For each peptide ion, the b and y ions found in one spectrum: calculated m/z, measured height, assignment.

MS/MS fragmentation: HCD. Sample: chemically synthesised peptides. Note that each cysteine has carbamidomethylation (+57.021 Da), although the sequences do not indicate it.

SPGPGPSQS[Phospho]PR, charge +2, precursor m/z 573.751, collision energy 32
    175.119	6 [y1+]
    185.092	21 [b2+]
    242.114	12 [b3+]
    272.172	100 [y2+]
    339.166	2 [b4+]
    376.160	9 [y6++]
    396.188	7 [b5+]
    439.170	4 [y3+]
    453.197	43 [y8++]
    481.708	21 [y9++]
    530.235	28 [y10++]
    567.229	2 [y4+]
    654.261	4 [y5+]
    751.313	18 [y6+]
    808.335	23 [y7+]
    905.388	13 [y8+]
    962.409	24 [y9+]

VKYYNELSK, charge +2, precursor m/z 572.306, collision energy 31
    147.113	12 [y1+]
    228.171	18 [b2+]
    234.145	14 [y2+]
    347.229	8 [y3+]
    391.234	11 [b3+]
    476.271	4 [y4+]
    522.772	38 [y8++]
    590.314	11 [y5+]
    753.378	23 [y6+]
    916.441	100 [y7+]
    1044.536	6 [y8+]

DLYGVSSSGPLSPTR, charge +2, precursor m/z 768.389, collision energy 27
    175.119	2 [y1+]
    229.118	15 [b2+]
    373.219	23 [y3+]
    392.182	9 [b3+]
    449.203	32 [b4+]
    460.251	14 [y4+]
    494.757	1 [y10++]
    544.291	1 [y11++]
    548.271	13 [b5+]
    572.801	2 [y12++]
    635.304	6 [b6+]
    654.333	17 [y13++]
    670.388	15 [y6+]
    722.336	1 [b7+]
    727.410	26 [y7+]
    809.368	1 [b8+]
    814.442	23 [y8+]
    866.389	1 [b9+]
    901.474	31 [y9+]
    988.506	100 [y10+]
    1076.526	1 [b11+]
    1087.574	11 [y11+]
    1144.596	34 [y12+]
    1163.558	2 [b12+]
    1307.659	7 [y13+]

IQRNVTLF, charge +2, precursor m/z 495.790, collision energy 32
    166.086	85 [y1+]
    256.651	6 [b4++]
    279.170	28 [y2+]
    306.185	10 [b5++]
    356.709	11 [b6++]
    398.251	6 [b3+]
    512.294	19 [b4+]
    611.362	32 [b5+]
    712.410	100 [b6+]
    749.430	16 [y6+]
    825.494	44 [b7+]
    877.489	17 [y7+]

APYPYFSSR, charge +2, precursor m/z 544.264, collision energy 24
    169.097	33 [b2+]
    332.160	28 [b3+]
    349.183	2 [y3+]
    378.687	26 [y6++]
    429.213	2 [b4+]
    460.219	45 [y7++]
    496.251	5 [y4+]
    508.745	28 [y8++]
    659.315	8 [y5+]
    756.367	100 [y6+]
    919.431	26 [y7+]
    1016.484	1 [y8+]

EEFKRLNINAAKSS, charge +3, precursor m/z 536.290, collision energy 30
    106.050	18 [y1+]
    193.082	100 [y2+]
    259.092	45 [b2+]
    321.177	27 [y3+]
    392.214	18 [y4+]
    463.251	18 [y5+]
    577.294	45 [y6+]
    601.354	36 [y11++]
    608.328	27 [b10++]
    643.846	64 [b11++]
    674.888	82 [y12++]
    690.378	18 [y7+]
    707.894	45 [b12++]